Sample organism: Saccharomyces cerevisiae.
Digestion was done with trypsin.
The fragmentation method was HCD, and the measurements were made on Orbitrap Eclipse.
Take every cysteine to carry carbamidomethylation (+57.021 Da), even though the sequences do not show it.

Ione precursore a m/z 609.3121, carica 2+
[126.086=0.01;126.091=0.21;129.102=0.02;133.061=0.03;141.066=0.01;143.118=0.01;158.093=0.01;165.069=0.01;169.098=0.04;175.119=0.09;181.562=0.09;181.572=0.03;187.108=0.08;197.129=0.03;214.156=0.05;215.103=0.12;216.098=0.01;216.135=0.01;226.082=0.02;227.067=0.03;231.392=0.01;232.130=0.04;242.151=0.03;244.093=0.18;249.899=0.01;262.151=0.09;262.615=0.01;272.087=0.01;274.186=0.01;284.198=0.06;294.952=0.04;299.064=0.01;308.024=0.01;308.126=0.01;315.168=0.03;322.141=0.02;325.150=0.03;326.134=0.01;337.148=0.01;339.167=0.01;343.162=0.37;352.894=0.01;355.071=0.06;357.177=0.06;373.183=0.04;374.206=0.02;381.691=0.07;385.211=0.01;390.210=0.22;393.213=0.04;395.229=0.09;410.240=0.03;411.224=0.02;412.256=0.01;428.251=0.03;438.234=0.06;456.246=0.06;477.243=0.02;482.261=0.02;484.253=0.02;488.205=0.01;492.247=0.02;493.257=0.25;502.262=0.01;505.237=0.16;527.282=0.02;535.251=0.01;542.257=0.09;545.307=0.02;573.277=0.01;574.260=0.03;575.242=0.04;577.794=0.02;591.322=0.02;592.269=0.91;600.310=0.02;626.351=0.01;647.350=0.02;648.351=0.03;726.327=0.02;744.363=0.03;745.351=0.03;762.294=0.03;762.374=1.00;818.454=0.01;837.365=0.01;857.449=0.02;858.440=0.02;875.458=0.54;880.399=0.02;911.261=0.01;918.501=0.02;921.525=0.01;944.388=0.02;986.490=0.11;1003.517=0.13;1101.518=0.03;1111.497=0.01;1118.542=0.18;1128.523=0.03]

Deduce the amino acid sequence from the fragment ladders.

The precursor ion (m/z 609.3121, charge 2+) has a neutral mass of 1216.610 Da.

From the C-terminus, the y series, with water plus one proton (19.018) as its origin:
y1 175.119: +156.101 = R
y2 262.151: +87.032 = S
y3 390.210: +128.059 = Q
y4 505.237: +115.027 = D
y5 592.269: +87.032 = S
y? 762.374: +170.105 = a gap that could be A + V, or G + L/I
y? 875.458: +113.084 = L/I
y? 1003.517: +128.059 = Q
y? 1118.542: +115.025 = D
Whole peptide (MH+) minus the last y ion: 99.07 = V

b-ion ladder, read starting at the N-terminus, from a single proton (1.007):
b2 215.103: +214.096 = a gap that could be D + V
b3 343.162: +128.059 = Q
b4 456.246: +113.084 = L/I
b? 626.351: +170.105 = a gap that could be A + V, or G + L/I

What the steps support is VDQL(170.105 Da)SDQSR; they leave the rest open. Leu and Ile weigh the same, so both are written L.

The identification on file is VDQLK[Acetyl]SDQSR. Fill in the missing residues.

170.105 Da is K[Acetyl], whose residues add up to 170.106.
Whole peptide: calculated 1216.605 Da, measured 1216.610.

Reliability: firm, 99%
Peak assignments: {"126.091": "K(ac)-17 immonium", "143.118": "K(ac) immonium", "158.093": "y1-17", "175.119": "y1", "187.108": "a2", "214.156": "internal-QL-28", "215.103": "b2", "216.098": "internal-QS", "242.151": "internal-QL", "244.093": "internal-DQ", "262.151": "y2", "284.198": "internal-LK[Acetyl]", "315.168": "a3", "325.150": "b3-18", "326.134": "b3-17", "343.162": "b3", "357.177": "internal-DQL", "373.183": "y3-17", "381.691": "y6^2", "390.210": "y3", "412.256": "internal-QLK[Acetyl]", "428.251": "a4", "438.234": "y7^2", "456.246": "b4", "493.257": "y8-18^2", "502.262": "y8^2", "505.237": "y4", "527.282": "internal-DQLK[Acetyl]", "574.260": "y5-18", "575.242": "y5-17", "592.269": "y5", "600.310": "prec-18^2", "626.351": "b5", "744.363": "y6-18", "745.351": "y6-17", "762.374": "y6", "857.449": "y7-18", "858.440": "y7-17", "875.458": "y7", "986.490": "y8-17", "1003.517": "y8", "1101.518": "y9-17", "1118.542": "y9"}